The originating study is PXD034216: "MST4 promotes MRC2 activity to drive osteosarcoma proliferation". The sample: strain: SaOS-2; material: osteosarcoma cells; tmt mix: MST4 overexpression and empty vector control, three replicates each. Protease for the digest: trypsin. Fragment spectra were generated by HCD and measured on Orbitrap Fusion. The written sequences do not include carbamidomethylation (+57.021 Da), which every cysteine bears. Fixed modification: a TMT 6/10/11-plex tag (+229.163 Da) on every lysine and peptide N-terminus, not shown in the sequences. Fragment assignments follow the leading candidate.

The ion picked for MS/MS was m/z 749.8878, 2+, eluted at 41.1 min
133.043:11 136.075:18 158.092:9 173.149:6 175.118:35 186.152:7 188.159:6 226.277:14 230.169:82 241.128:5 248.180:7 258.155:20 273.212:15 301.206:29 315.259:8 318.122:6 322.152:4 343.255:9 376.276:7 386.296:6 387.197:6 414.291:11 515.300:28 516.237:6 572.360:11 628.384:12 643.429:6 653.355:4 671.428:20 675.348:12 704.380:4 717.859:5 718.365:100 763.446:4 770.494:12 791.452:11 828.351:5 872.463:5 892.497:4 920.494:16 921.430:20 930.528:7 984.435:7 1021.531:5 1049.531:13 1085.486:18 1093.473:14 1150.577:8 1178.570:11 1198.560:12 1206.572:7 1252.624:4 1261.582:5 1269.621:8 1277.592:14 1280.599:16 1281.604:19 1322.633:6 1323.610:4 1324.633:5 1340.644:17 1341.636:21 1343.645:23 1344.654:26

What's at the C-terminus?
Arginine (R)

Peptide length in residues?
11 residues long.

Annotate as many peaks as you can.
{"y1 +R": 175.118, "y6": 828.351, "y8 +GV": 984.435, "y9 +T": 1085.486, "y10 +I": 1198.560, "b1 +A": 301.206, "b2 +I": 414.291, "b4 +TG": 572.360, "b5 +V": 671.428, "b6 +V": 770.494, "b7 +C": 930.528, "y1-NH3": 158.092, "y2-NH3": 318.122, "a1": 273.212, "a2": 386.296, "a5": 643.429, "imm. C(cam)": 133.043, "imm. Y": 136.075, "cleaved tag": 230.169}

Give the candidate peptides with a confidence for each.
AITGVVCYACR (0.99)